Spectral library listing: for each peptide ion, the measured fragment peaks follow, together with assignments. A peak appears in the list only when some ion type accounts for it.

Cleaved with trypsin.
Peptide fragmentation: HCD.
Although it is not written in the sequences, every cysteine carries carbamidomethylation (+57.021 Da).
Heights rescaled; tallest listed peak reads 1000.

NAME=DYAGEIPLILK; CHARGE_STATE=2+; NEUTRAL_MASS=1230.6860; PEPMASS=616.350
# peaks
	mz = 147.112 | intensity = 77 | id = y1
	mz = 251.103 | intensity = 1000 | id = a2
	mz = 258.108 | intensity = 75 | id = int(AGE)
	mz = 260.197 | intensity = 56 | id = y2
	mz = 279.097 | intensity = 276 | id = b2
	mz = 324.229 | intensity = 151 | id = int(IPL)
	mz = 373.281 | intensity = 48 | id = y3
	mz = 437.308 | intensity = 60 | id = int(IPLI)
	mz = 583.414 | intensity = 486 | id = y5
	mz = 696.503 | intensity = 56 | id = y6
	mz = 882.570 | intensity = 197 | id = y8
	mz = 953.608 | intensity = 169 | id = y9
//
Assignment confidence: firm, 99%

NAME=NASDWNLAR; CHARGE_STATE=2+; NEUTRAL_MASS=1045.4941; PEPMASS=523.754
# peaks
	mz = 157.133 | intensity = 70 | id = int(LA-CO)
	mz = 158.092 | intensity = 630 | id = a2
	mz = 159.091 | intensity = 163 | id = immonium W
	mz = 169.061 | intensity = 35 | id = b2-NH3
	mz = 175.119 | intensity = 225 | id = y1
	mz = 185.129 | intensity = 18 | id = int(LA)
	mz = 186.087 | intensity = 330 | id = b2
	mz = 246.155 | intensity = 123 | id = y2
	mz = 255.108 | intensity = 16 | id = b3-H2O
	mz = 256.093 | intensity = 69 | id = b3-NH3
	mz = 273.118 | intensity = 22 | id = b3
	mz = 301.129 | intensity = 26 | id = int(WN)
	mz = 321.671 | intensity = 32 | id = y5-NH3 2+
	mz = 342.211 | intensity = 23 | id = y3-NH3
	mz = 359.240 | intensity = 126 | id = y3
	mz = 416.156 | intensity = 17 | id = int(DWN)
	mz = 456.255 | intensity = 64 | id = y4-NH3
	mz = 473.282 | intensity = 274 | id = y4
	mz = 503.189 | intensity = 20 | id = int(SDWN)
	mz = 659.361 | intensity = 709 | id = y5
	mz = 774.388 | intensity = 431 | id = y6
	mz = 843.412 | intensity = 73 | id = y7-H2O
	mz = 861.420 | intensity = 1000 | id = y7
	mz = 932.457 | intensity = 85 | id = y8
//
Assignment confidence: firm, 99%

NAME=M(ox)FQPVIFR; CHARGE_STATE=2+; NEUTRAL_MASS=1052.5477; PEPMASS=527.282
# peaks
	mz = 158.095 | intensity = 27 | id = y1-NH3
	mz = 169.133 | intensity = 22 | id = int(PV-CO)
	mz = 175.119 | intensity = 194 | id = y1
	mz = 197.128 | intensity = 102 | id = int(PV)
	mz = 226.118 | intensity = 21 | id = int(QP)
	mz = 231.113 | intensity = 31 | id = b2-CH4SO
	mz = 233.163 | intensity = 28 | id = int(IF-CO)
	mz = 261.158 | intensity = 24 | id = int(IF)
	mz = 267.116 | intensity = 253 | id = a2
	mz = 295.112 | intensity = 148 | id = b2
	mz = 305.160 | intensity = 43 | id = y2-NH3
	mz = 310.211 | intensity = 24 | id = int(PVI)
	mz = 316.202 | intensity = 22 | id = y5 2+
	mz = 322.186 | intensity = 47 | id = y2
	mz = 359.171 | intensity = 163 | id = b3-CH4SO
	mz = 418.241 | intensity = 21 | id = y3-NH3
	mz = 423.168 | intensity = 153 | id = b3
	mz = 435.272 | intensity = 84 | id = y3
	mz = 534.341 | intensity = 28 | id = y4
	mz = 631.393 | intensity = 1000 | id = y5
	mz = 742.427 | intensity = 168 | id = y6-NH3
	mz = 759.452 | intensity = 220 | id = y6
	mz = 906.522 | intensity = 85 | id = y7
//
Assignment confidence: firm, 99%